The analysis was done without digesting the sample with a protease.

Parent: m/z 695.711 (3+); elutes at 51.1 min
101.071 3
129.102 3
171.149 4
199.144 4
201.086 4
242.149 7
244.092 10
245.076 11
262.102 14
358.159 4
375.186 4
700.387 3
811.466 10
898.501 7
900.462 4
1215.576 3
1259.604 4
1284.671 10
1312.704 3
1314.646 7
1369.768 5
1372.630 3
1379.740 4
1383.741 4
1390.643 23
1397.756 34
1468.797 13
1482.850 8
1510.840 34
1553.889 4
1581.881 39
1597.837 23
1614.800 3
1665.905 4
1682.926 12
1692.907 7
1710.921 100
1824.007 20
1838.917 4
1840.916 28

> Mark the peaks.
262.102: y2
375.186: y3
199.144: b2
811.466: b7
898.501: b8
1284.671: b11
1397.756: b12
1510.840: b13
1581.881: b14
1710.921: b15
1824.007: b16
244.092: y2-H2O
245.076: y2-NH3
358.159: y3-NH3
1379.740: b12-H2O
1692.907: b15-H2O
171.149: a2
1369.768: a12
1482.850: a13
1553.889: a14
1682.926: a15
201.086: AE internal
242.149: LQ internal
101.071: Q immonium

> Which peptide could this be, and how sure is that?
VVEKQNLSKEELIAELQD
Assignment confidence: very high, 99%

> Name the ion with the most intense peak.
Ion b15 is the peak at m/z 1710.921: the first 15 residues (VVEKQNLSKEELIAE), charge 1+.